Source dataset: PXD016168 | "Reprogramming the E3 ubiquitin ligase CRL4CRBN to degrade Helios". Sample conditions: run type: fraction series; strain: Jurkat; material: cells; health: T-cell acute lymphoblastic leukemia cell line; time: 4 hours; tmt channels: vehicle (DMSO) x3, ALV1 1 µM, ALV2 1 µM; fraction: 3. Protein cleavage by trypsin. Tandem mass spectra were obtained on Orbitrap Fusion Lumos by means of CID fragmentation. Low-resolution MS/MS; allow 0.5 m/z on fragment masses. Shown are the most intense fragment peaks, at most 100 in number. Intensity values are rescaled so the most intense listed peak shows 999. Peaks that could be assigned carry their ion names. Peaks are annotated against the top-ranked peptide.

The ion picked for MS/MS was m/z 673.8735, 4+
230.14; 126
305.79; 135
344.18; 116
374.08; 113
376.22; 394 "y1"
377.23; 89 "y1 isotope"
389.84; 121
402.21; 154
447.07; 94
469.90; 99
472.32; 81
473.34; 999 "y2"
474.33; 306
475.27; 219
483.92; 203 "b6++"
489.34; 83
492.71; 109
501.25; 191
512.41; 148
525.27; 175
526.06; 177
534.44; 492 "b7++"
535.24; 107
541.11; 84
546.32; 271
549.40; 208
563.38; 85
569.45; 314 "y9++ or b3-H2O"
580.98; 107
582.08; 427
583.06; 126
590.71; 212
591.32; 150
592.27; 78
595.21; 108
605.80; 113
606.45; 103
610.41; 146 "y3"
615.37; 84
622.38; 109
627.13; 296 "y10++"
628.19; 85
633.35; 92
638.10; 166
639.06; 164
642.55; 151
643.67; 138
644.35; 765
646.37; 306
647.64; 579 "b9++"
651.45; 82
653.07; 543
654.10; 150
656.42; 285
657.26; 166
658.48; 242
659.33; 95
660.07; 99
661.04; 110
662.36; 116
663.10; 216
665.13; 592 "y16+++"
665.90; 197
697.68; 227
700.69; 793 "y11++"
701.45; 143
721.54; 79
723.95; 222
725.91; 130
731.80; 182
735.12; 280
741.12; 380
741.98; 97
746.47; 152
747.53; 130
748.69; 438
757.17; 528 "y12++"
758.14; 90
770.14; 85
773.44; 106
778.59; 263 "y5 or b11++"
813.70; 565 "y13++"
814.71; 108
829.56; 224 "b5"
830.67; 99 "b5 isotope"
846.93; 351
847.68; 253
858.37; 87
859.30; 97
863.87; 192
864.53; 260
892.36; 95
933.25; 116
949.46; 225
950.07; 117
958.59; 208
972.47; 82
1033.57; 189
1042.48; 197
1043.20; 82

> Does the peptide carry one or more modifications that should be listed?
Reportable modification: yes; a TMT 6/10/11-plex tag on the N-terminus and a TMT 6/10/11-plex tag on K20.

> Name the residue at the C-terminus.
The residue is lysine (K).

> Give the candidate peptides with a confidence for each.
[TMT6plex]-MLINQHTLIFDGSTNPAHPK[TMT6plex]
Match confidence: 0.99

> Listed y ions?
y1, y2, y3, y10, y11, y12, y13 and y16.

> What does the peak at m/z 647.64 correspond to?
m/z 647.64 is assigned as b9++, that is, the first 9 residues (MLINQHTLI), charge 2+.

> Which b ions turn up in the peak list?
b5, b6, b7 and b9.